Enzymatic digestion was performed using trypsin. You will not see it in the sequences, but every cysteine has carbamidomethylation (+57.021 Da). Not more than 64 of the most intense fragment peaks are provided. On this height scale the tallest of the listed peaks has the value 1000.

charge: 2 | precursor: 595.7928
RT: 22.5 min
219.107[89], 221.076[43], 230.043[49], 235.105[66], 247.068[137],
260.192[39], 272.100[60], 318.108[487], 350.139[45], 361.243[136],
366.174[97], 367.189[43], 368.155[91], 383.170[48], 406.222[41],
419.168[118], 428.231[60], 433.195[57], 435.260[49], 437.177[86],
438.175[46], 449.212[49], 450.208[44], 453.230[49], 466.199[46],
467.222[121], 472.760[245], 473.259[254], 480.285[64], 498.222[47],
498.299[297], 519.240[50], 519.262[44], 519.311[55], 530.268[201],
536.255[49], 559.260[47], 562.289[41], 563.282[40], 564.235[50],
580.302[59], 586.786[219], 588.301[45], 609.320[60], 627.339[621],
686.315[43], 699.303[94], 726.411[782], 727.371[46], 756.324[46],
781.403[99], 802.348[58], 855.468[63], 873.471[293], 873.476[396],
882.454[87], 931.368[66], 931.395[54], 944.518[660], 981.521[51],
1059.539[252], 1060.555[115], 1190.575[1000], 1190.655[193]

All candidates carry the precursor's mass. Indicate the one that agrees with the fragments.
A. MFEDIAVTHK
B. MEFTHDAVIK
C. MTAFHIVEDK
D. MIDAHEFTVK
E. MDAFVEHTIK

Answer: E

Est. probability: 0.99
Fragment ions: b2 = 247.068 | y2 = 260.192 | b3 = 318.108 | y3 = 361.243 | VEH internal = 366.174 | EHT internal = 368.155 | y7-H2O^2+ = 428.231 | b8^2+ = 466.199 | VEHT internal = 467.222 | y8^2+ = 472.760 | y8^2+ M+1 = 473.259 | y4-H2O = 480.285 | y4 = 498.299 | y9^2+ = 530.268 | b5 = 564.235 | precursor-H2O^2+ = 586.786 | y5-H2O = 609.320 | y5 = 627.339 | y6 = 726.411 | y7-H2O = 855.468 | y7 = 873.476 | b8 = 931.395 | y8 = 944.518 | y9 = 1059.539 | precursor = 1190.575